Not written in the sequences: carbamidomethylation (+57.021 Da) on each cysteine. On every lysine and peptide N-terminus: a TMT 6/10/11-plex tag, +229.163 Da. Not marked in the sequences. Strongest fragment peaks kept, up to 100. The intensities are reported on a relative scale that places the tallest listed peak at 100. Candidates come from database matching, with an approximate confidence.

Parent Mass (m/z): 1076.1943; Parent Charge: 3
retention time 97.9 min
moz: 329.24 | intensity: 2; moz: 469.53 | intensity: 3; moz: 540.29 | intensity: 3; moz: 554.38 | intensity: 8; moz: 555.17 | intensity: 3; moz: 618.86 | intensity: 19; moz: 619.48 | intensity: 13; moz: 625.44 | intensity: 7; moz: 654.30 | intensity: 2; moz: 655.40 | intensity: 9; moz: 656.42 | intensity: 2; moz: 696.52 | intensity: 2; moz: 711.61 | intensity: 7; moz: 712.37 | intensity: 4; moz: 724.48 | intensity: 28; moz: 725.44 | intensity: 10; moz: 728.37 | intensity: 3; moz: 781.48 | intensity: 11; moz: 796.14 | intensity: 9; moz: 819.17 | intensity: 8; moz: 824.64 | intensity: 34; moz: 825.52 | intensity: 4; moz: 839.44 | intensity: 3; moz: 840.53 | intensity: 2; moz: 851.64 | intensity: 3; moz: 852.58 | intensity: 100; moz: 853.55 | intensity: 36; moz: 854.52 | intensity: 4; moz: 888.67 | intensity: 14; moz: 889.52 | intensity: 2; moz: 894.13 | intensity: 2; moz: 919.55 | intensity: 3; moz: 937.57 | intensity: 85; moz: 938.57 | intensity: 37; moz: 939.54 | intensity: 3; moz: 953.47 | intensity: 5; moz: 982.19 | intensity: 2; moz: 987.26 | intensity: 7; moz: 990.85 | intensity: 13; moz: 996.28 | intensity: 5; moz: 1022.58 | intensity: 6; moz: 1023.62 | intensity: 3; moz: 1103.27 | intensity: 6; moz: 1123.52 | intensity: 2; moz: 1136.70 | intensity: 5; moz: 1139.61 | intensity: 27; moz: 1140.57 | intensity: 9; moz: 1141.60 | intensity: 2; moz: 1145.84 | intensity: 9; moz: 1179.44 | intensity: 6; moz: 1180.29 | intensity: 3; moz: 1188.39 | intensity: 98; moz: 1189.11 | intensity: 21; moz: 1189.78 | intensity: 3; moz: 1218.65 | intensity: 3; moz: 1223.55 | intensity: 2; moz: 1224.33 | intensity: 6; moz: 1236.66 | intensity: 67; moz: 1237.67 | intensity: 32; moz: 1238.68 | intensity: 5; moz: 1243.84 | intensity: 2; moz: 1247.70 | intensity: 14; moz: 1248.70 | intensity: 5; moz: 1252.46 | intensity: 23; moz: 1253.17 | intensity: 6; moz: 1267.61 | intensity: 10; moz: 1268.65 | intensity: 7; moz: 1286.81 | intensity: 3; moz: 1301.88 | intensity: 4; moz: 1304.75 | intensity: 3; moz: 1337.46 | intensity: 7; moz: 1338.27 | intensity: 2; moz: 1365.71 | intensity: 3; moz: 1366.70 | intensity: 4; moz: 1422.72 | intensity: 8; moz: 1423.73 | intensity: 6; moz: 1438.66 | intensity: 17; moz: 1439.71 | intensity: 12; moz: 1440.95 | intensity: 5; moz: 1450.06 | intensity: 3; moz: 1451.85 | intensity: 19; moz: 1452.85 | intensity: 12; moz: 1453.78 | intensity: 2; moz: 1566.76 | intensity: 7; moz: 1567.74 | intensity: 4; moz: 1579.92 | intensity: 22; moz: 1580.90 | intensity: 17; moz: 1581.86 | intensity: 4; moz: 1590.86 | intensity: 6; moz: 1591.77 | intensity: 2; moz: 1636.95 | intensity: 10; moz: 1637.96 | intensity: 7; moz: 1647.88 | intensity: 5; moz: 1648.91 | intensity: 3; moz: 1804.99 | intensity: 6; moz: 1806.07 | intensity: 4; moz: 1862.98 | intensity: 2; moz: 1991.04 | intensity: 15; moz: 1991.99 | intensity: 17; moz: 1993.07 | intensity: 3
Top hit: GPP(+15.99)GAVGAP(+15.99)GPQGFQGPAGEP(+15.99)GEPGQTGPAGPR
Chance of being right: 65%
Observed mass: 3225.561 Da
Fragment ions:
y3	329.24
y7	655.40
y10	937.57
y12	1123.52
y13	1236.66
y13++	618.86
y15	1422.72
y17	1590.86
y17++	796.14
y18	1647.88
y18++	824.64
y19++	888.67
y21++	990.85
y23++	1103.27
y25++	1188.39
y26++	1223.55
y27++	1252.46
y28++	1301.88
b5	625.44
b6	724.48
b7	781.48
b8	852.58
b10	1022.58
b12	1247.70
b13	1304.75
b14	1451.85
b15	1579.92
b16	1636.95
b16++	819.17
b18	1804.99
b20	1991.04
b20++	996.28
b23++	1145.84
y10-H2O	919.55
y13-H2O	1218.65
b18-H2O++	894.13
b23-H2O++	1136.70
a6	696.52
y6 or b4	554.38
y7 isotope	656.42
b6 isotope	725.44
b8 isotope	853.55
y10 isotope	938.57
b10 isotope	1023.62
y13 isotope	1237.67
b12 isotope	1248.70
y15 isotope	1423.73
b14 isotope	1452.85
b15 isotope	1580.90
y17 isotope	1591.77
b16 isotope	1637.96
y18 isotope	1648.91
b18 isotope	1806.07
b20 isotope	1991.99

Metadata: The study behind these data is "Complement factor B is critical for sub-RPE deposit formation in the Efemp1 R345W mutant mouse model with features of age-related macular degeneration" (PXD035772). The analysed material came from Mus musculus. The peptides result from digestion with trypsin. Fragment spectra were generated by CID and measured on Orbitrap Fusion Lumos. Low-resolution MS/MS; allow 0.5 m/z on fragment masses.